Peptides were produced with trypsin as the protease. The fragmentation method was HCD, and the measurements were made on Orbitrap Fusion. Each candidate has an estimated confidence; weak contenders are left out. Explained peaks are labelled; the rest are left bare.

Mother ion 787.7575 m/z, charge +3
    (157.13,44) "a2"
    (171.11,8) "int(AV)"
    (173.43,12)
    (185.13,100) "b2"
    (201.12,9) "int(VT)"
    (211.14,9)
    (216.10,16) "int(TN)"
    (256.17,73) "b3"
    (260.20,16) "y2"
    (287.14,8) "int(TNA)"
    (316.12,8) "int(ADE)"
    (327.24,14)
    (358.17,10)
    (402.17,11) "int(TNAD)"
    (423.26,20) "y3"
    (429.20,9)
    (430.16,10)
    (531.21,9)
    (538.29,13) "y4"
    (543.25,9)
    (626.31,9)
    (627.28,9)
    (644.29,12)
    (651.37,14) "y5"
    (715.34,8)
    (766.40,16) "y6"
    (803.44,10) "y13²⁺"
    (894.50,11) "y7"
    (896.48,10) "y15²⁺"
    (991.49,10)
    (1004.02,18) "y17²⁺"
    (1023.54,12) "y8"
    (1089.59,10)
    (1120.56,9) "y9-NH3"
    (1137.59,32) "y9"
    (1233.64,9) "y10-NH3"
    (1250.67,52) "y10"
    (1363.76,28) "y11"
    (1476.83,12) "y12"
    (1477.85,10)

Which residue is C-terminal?
Lysine, written K.

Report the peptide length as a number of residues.
The peptide is 21 residues long.

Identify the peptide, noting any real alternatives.
IAAVTNADELILNEKDIDYLK (prob. 99%)

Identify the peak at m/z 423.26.
Ion y3 is the peak at m/z 423.26: the last 3 residues (YLK), charge 1+.

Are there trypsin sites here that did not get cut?
The sequence shows 1: after K15.

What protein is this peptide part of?
Serine/threonine protein kinase (HMPREF0397_2114, D5RFX9), residues 366 to 386.